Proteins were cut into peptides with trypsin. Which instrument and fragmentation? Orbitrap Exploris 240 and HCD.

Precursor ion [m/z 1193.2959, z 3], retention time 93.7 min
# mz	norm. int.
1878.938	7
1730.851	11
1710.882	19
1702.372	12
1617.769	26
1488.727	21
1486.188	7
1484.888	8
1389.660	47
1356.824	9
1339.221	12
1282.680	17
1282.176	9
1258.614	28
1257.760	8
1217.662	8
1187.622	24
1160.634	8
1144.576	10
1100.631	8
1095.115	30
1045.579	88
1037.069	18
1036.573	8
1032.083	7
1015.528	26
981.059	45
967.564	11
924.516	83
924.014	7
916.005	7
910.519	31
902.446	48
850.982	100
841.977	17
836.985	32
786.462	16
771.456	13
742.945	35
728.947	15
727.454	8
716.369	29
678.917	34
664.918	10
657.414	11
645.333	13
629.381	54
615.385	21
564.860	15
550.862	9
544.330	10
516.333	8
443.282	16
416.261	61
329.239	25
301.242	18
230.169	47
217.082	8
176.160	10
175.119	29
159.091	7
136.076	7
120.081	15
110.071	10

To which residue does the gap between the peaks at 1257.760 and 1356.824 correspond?
Taking the difference yields 99.064, in agreement with valine (V), residue mass 99.068.

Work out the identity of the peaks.
175.119 y1 +R, 416.261 y3 +QI, 645.333 y5 +ND, 716.369 y6 +A, 902.446 y7 +W, 1015.528 y8 +I, 1144.576 y9 +E, 1258.614 y10 +N, 1389.660 y11 +M, 1488.727 y12 +V, 1617.769 y13 +E, 1730.851 y14 +I, 329.239 b1 +[TMT6plex]-V, 443.282 b2 +N, 544.330 b3 +T, 657.414 b4 +L, 771.456 b5 +N, 564.860 b6^2 +K[TMT6plex], 1257.760 b7 +E, 629.381 b7^2, 1356.824 b8 +V, 678.917 b8^2, 1484.888 b9 +Q, 742.945 b9^2, 786.462 b10^2 +S, 850.982 b11^2 +E, 924.516 b12^2 +F, 981.059 b13^2 +I, 1045.579 b14^2 +E, 1095.115 b15^2 +V, 1160.634 b16^2 +M, 1217.662 b17^2 +N, 1282.176 b18^2 +E, 1702.372 b25^2, 841.977 b11-H2O^2, 916.005 b12-NH3^2, 1036.573 b14-H2O^2, 1037.069 b14-NH3^2, 301.242 a1, 516.333 a3, 1187.622 parent-NH3^3, 217.082 int. SE, 120.081 imm F, 159.091 imm W, 230.169 whole tag, 1282.680 b18^2 13C

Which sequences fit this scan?
- [TMT6plex]-VNTLNK[TMT6plex]EVQSEFIEVMNEIWANDQIR | very strong

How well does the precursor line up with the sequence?
Against the calculated m/z of 1193.2957, the error is +0.2 ppm.

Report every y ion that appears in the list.
y1, y3, y5, y6, y7, y8, y9, y10, y11, y12, y13 and y14.

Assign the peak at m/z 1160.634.
Peak m/z 1160.634 -> b16^2: the first 16 residues (VNTLNKEVQSEFIEVM), charge 2+.

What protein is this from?
Trifunctional enzyme subunit alpha, mitochondrial (Hadha, Q8BMS1), residues 61 to 86.